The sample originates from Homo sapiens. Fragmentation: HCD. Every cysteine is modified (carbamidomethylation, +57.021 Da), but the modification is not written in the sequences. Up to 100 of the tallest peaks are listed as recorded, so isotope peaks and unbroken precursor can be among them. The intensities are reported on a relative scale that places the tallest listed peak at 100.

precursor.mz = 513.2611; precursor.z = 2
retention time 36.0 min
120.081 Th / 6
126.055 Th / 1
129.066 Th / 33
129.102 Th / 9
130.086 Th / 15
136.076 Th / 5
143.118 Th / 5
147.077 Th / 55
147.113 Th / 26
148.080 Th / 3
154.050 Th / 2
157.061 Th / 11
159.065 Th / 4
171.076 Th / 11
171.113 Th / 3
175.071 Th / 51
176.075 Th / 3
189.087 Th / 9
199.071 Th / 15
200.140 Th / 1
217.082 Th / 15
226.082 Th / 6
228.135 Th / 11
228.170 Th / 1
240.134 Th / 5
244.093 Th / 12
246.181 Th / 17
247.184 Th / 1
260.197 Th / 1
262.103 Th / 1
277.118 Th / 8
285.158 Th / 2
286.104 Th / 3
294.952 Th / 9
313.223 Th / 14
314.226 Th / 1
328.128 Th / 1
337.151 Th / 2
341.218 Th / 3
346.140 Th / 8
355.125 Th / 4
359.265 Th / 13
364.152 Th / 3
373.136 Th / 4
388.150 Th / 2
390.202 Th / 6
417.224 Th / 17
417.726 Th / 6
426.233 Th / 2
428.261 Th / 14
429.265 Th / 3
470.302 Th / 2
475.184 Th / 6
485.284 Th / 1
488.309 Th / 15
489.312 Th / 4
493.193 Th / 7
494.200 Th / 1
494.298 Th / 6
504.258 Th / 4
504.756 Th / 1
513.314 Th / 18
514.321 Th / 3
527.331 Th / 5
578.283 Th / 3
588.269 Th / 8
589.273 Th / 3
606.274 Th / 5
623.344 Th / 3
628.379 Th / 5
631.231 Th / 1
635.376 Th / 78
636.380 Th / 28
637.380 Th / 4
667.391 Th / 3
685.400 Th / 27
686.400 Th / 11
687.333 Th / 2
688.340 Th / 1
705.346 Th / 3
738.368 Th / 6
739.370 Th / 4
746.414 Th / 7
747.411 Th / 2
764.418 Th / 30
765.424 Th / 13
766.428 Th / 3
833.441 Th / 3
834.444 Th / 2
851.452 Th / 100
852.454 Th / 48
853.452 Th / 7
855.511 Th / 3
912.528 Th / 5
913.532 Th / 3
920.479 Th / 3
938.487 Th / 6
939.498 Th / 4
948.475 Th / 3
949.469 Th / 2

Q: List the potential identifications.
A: SSSEFEIVK - 0.99

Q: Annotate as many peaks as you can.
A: 851.452 y(7), 635.376 y(5), 147.077 a(2), 175.071 b(2), 852.454 y(7) 13C, 764.418 y(6), 636.380 y(5) 13C, 147.113 y(1), 417.224 y(7)-H2O^2, 246.181 y(2), 488.309 y(4), 199.071 internal-SE-H2O, 217.082 internal-SE, 130.086 y(1)-NH3, 359.265 y(3), 765.424 y(6) 13C, 244.093 b(3)-H2O, 157.061 b(2)-H2O, 129.102 y(1)-H2O, 189.087 internal-SE-CO, 346.140 internal-SEF-H2O, 277.118 internal-EF, 493.193 internal-SEFE, 853.452 y(7) 13C2, 746.414 y(6)-H2O, 390.202 internal-FEI, 417.726 y(7)-H2O^2 13C, 938.487 y(8), 120.081 F immonium, 637.380 y(5) 13C2, 939.498 y(8) 13C, 504.258 prec-H2O^2, 373.136 b(4)-H2O, 489.312 y(4) 13C, 833.441 y(7)-H2O, 364.152 internal-SEF, 176.075 b(2) 13C, 766.428 y(6) 13C2, 148.080 a(2) 13C, 920.479 y(8)-H2O, 834.444 y(7)-H2O 13C, 426.233 y(7)^2, 747.411 y(6)-H2O 13C, 470.302 y(4)-H2O, 247.184 y(2) 13C, 504.756 prec-H2O^2 13C, 228.170 y(2)-H2O, 494.200 internal-SEFE 13C, 262.103 b(3)

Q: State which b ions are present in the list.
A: b2 and b3.